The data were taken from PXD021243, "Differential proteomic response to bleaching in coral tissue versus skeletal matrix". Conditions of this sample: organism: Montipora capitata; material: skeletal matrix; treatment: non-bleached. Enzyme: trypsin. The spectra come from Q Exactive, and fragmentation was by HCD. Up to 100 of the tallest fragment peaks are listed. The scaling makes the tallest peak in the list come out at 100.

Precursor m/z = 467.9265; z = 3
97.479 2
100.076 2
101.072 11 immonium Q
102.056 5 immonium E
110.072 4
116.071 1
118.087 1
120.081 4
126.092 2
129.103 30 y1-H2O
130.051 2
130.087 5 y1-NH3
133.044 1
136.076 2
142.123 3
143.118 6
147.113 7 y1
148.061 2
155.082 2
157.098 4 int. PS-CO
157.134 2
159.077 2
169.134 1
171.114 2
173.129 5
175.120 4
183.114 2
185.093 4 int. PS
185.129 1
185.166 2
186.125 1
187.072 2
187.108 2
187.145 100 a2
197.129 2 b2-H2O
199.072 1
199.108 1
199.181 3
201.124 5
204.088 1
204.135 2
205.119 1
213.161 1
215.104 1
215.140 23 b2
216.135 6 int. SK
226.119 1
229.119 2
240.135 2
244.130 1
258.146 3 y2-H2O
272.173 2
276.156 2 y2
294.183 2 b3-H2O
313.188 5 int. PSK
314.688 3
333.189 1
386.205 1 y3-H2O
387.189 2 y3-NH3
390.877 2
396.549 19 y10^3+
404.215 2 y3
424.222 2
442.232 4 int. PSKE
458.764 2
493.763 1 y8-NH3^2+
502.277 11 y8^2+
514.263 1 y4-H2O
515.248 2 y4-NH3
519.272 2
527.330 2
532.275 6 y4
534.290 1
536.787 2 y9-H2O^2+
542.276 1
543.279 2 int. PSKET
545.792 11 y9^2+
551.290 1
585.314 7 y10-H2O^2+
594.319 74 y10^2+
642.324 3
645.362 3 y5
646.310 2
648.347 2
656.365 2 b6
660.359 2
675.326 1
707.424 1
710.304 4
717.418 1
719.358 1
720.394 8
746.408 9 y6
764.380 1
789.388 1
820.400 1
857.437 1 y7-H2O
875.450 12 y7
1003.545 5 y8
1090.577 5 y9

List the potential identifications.
TLPSKETIQQEK
Probability: 0.99
Competing matches: nothing close